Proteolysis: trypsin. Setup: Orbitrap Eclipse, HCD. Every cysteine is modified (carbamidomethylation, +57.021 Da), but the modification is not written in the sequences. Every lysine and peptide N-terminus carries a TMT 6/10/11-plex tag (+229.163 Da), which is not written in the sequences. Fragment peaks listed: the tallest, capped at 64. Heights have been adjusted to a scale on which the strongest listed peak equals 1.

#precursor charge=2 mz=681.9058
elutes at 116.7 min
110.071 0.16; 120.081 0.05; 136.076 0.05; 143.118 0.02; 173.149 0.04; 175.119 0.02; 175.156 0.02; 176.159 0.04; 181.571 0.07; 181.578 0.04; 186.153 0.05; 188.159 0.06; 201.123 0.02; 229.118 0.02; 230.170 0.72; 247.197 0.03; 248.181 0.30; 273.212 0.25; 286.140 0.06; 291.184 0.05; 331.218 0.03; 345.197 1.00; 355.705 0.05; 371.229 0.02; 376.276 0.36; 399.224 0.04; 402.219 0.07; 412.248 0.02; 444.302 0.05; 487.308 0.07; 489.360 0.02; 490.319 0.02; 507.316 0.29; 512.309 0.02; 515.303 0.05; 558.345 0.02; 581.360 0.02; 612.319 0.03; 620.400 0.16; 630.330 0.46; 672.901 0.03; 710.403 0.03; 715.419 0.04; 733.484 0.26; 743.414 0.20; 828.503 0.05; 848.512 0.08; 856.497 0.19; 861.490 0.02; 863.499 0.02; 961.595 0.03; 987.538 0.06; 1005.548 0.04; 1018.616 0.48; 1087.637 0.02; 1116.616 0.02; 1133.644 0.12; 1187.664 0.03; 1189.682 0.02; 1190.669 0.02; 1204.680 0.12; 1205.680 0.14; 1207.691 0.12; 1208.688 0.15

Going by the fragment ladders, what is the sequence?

A precursor at m/z 681.9058 with charge 2+ means a neutral mass of 1361.797 Da.

Reading from the C-terminal end, the y series starts at water plus a proton (19.018):
y1 376.276: +357.258 = K(+229.16)
y2 507.316: +131.040 = M
y3 620.400: +113.084 = L/I
y4 733.484: +113.084 = L/I
y5 848.512: +115.028 = D
y6 961.595: +113.083 = L/I
y7 1018.616: +57.021 = G
From the final y ion to the whole peptide (MH+): 344.19 = a gap consistent with D, after taking off the terminal +229.16

b ions in order from the N-terminus, measured from a proton (1.007):
b1 345.197: +344.190 = a gap consistent with D, after taking off the terminal +229.16
b2 402.219: +57.022 = G
b3 515.303: +113.084 = L/I
b4 630.330: +115.027 = D
b5 743.414: +113.084 = L/I
b6 856.497: +113.083 = L/I
b7 987.538: +131.041 = M
The gap from the last b ion to the whole peptide (MH+, less water) is 357.26, which corresponds to K(+229.16)

These singly charged ions give only part of the sequence: <344.190>GLDLLMK. L is written for L/I.

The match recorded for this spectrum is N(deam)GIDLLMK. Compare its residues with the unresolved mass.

- (tmt)-N(deam): calculated 344.190, observed 344.190
Peptide mass: 1361.799 Da (calculated).

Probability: 99%
Fragment ions:
m/z 201.123: int ID-CO
m/z 229.118: int ID
m/z 230.170: intact tag
m/z 286.140: int GID
m/z 345.197: b1
m/z 376.276: y1
m/z 399.224: int GIDL
m/z 402.219: b2
m/z 487.308: a3
m/z 507.316: y2
m/z 515.303: b3
m/z 612.319: b4-H2O
m/z 620.400: y3
m/z 630.330: b4
m/z 672.901: prec-H2O++
m/z 715.419: a5
m/z 733.484: y4
m/z 743.414: b5
m/z 828.503: a6
m/z 848.512: y5
m/z 856.497: b6
m/z 961.595: y6
m/z 987.538: b7
m/z 1018.616: y7